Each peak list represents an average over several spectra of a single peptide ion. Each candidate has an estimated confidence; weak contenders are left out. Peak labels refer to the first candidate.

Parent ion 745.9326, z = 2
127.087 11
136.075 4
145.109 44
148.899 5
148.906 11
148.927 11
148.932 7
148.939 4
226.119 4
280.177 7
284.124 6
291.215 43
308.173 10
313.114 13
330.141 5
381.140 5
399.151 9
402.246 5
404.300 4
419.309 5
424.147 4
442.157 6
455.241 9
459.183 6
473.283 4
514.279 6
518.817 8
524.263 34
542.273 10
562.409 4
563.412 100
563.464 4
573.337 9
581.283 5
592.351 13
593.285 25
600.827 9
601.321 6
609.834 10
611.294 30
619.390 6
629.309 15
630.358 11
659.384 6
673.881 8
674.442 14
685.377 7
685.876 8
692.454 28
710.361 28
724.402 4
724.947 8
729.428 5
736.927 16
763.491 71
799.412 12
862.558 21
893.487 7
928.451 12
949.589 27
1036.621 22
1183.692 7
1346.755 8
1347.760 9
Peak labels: y2 at 563.412; y4 at 763.491; intact tag at 145.109; y1 at 291.215; b3-H2O at 524.263; b4-H2O at 611.294; b5-H2O at 710.361; y3 at 692.454; y6 at 949.589; y7 at 1036.621; y5 at 862.558; precursor-H2O++ at 736.927; b4 at 629.309; y3-H2O at 674.442; y8++ at 592.351; b7 at 928.451; b6 at 799.412; b3 at 542.273; b1 at 308.173; b8++ at 600.827; b2 at 455.241; y7++ at 518.817; y8 at 1183.692; a1 at 280.177; b8++ 13C at 601.321; a3 at 514.279; int(EK(+144.10)) at 402.246; imm. Y at 136.075; int(AEK(+144.10)) at 473.283
Ranking:
  (+144.10)-YFSSVAEK(+144.10)K(+144.10), probability 99%
Modifications: an iTRAQ 4-plex tag on the N-terminus, an iTRAQ 4-plex tag on K8 and an iTRAQ 4-plex tag on K9 | Explained intensity: 70% | Bonds covered: 8 of 8

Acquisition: Sample origin: Plasmodium falciparum. Fragmentation | HCD.